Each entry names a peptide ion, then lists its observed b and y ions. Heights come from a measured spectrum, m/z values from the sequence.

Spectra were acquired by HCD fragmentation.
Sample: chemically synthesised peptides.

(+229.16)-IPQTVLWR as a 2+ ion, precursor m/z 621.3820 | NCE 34
343.254  1000 b1
899.510  940 y7
175.119  200 y1
881.566  120 b6
768.482  90 b5
450.259  70 y7++
669.413  60 b4
674.398  40 y5
361.198  30 y2
568.366  30 b3
1067.645  30 b7
474.282  20 y3
573.351  20 y4
802.457  20 y6

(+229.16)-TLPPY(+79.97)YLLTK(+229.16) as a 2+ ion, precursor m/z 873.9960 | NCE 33
444.302  1000 b2
1303.690  490 y8
331.218  330 b1
652.349  330 y8++
376.276  110 y1
477.323  110 y2
590.407  60 y3
1206.637  50 y7
603.822  30 y7++
703.492  30 y4
866.555  30 y5
1416.774  30 y9
541.355  20 b3
708.891  20 y9++
1270.669  20 b8
1109.584  10 y6
1157.584  10 b7

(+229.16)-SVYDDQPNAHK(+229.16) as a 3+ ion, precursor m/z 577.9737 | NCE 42
376.276  1000 y1
809.388  880 b5
513.335  540 y2
694.361  520 b4
416.271  510 b2
257.171  400 y2++
579.334  320 b3
937.446  310 b6
317.202  250 b1
584.372  250 y3
795.467  190 y5
698.415  150 y4
398.237  110 y5++
292.690  80 y3++
349.711  70 y4++
1148.542  30 b8

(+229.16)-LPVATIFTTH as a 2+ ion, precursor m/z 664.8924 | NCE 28
156.077  1000 y1
1173.708  510 b9
257.124  230 y2
343.254  230 b1
824.544  220 b6
1072.660  200 b8
986.531  180 y9
711.460  150 b5
971.613  150 b7
358.172  80 y3
505.241  80 y4
610.413  40 b4

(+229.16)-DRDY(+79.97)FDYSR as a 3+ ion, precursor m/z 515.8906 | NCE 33
561.229  1000 b6++
425.214  510 y3
540.241  230 y4
175.119  200 y1
308.666  200 b3++
601.237  110 y8++
642.760  110 b7++
686.276  110 b8++
687.310  100 y5
251.153  90 b2++
345.197  90 b1
262.151  80 y2
430.181  60 b4++
503.715  60 b5++
930.339  40 y6
1045.366  20 y7
344.158  10 y5++

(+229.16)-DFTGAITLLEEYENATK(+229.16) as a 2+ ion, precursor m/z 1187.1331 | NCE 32
721.372  1000 b5
834.456  860 b6
376.276  590 y1
935.504  590 b7
345.197  560 b1
662.403  500 y4
1048.588  490 b8
1212.595  490 y8
1539.810  490 y11
1325.679  470 y9
477.323  440 y2
1161.672  410 b9
954.509  390 y6
593.313  360 b3
1083.552  360 y7
650.335  350 b4
492.266  330 b2
548.361  320 y3
791.446  280 y5
1290.714  280 b10
1438.763  250 y10
1419.757  240 b11
1652.894  160 y12
1780.953  110 y14
1582.820  90 b12
1711.863  90 b13
1882.001  80 y15
1723.932  70 y13
1825.906  60 b14
1896.943  50 b15

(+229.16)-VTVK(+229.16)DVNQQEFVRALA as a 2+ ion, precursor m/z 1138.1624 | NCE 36
1001.640  1000 b5
1274.685  810 y11
329.239  650 b1
430.286  540 b2
873.989  510 y13++
800.459  490 b10++
974.047  410 y15++
529.355  320 b3
676.414  310 y6
923.527  280 b12++
1389.712  250 y12
886.613  230 b4
1175.617  180 y10
735.938  160 b9++
1061.574  160 y9
933.515  130 y8
1093.639  130 b15++
1037.096  120 b14++
805.457  110 y7
1746.970  110 y13
1214.751  100 b7
1100.708  90 b6
1947.086  80 y15
671.908  70 b8++
1342.809  60 b8
1846.047  60 b12
1599.911  50 b10
1470.868  40 b9

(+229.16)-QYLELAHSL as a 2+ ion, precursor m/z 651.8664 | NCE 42
110.071  1000 H immonium
763.419  740 b4
876.503  310 b5
521.292  280 b2
634.376  230 b3
358.229  220 b1
947.540  150 b6
356.193  60 y3
132.102  20 y1
219.134  20 y2

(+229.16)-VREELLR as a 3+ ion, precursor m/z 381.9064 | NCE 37
175.119  1000 y1
372.216  890 b4++
288.203  440 y2
401.287  410 y3
329.239  270 b1
530.330  250 y4
659.372  240 y5
428.758  200 b5++
243.174  180 b2++
307.695  100 b3++
408.240  80 y6++
743.425  70 b4
856.509  40 b5
201.147  20 y3++
815.473  20 y6
614.382  10 b3

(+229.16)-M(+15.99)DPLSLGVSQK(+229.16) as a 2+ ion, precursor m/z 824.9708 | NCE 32
1157.709  1000 y9
376.276  450 y1
492.233  450 b2
747.456  370 y5
591.366  340 y3
947.572  230 y7
860.540  170 y6
504.334  130 y2
1272.736  130 y10
690.435  70 y4
789.401  50 b5
702.369  40 b4
902.485  40 b6
959.507  40 b7
1058.575  40 b8
1060.656  40 y8
579.358  20 y9++
1145.607  20 b9

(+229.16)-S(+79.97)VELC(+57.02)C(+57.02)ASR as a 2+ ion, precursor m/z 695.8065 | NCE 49
175.119  1000 y1
625.280  260 b3
766.333  230 y6
262.151  210 y2
493.219  210 y4
397.169  200 b1
333.188  190 y3
653.249  150 y5
738.364  70 b4
895.376  70 y7
994.444  60 y8

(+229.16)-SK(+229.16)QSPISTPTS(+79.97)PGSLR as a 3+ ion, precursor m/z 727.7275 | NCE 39
529.309  1000 y5
445.279  830 b4++
550.347  500 b6++
593.863  500 b7++
175.119  390 y1
401.763  300 b3++
644.387  290 b8++
493.805  120 b5++
337.734  110 b2++
288.203  90 y2
317.202  80 b1
889.551  80 b4
375.235  70 y3
802.519  70 b3
432.257  30 y4
1099.688  30 b6
1186.720  30 b7
265.158  20 y5++
447.708  20 y8++
743.438  20 b10++
1287.767  20 b8
894.408  10 y8

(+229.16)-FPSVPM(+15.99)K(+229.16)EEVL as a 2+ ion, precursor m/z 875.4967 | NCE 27
377.239  1000 b1
809.949  461 b10++
660.392  308 b4
760.415  308 b9++
1373.755  308 y10
687.381  231 y10++
1090.602  231 y7
695.894  77 b8++

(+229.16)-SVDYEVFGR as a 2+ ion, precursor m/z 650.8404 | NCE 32
770.383  1000 y6
531.298  940 b3
823.404  860 b5
922.472  520 b6
478.277  370 y4
175.119  290 y1
317.202  190 b1
1126.562  190 b8
694.361  170 b4
885.410  170 y7
984.479  170 y8
1069.540  160 b7
416.271  100 b2
232.140  70 y2
379.209  70 y3
607.320  50 y5
304.164  10 y5++